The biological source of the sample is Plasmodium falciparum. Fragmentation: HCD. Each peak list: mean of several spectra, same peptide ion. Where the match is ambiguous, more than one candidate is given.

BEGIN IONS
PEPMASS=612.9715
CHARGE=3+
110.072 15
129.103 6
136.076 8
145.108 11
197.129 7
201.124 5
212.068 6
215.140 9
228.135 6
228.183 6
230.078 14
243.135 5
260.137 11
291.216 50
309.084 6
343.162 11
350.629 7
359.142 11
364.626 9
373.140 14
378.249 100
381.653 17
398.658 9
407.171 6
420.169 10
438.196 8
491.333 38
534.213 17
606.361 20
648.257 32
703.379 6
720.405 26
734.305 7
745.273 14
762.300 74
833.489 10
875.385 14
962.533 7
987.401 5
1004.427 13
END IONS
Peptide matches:
- (itraq4)-DC(cam)NNNIEINDISK(itraq4) - confident
Molecular formula: C69[13C]6H125N21[15N]2O28S
Calculated mass: 1835.8927 Da
Matched intensity: 79%
Peak labels: 145.108 -> tag ion | 201.124 -> IS internal | 215.140 -> IE-28 internal | 228.135 -> NI internal | 230.078 -> ND internal | 243.135 -> IE internal | 260.137 -> b1 | 291.216 -> y1 | 343.162 -> IND internal | 378.249 -> y2 | 420.169 -> b2 | 491.333 -> y3 | 534.213 -> b3 | 606.361 -> y4 | 648.257 -> b4 | 703.379 -> y5-17 | 720.405 -> y5 | 734.305 -> a5 | 745.273 -> b5-17 | 762.300 -> b5 | 833.489 -> y6 | 875.385 -> b6 | 962.533 -> y7 | 987.401 -> b7-17 | 1004.427 -> b7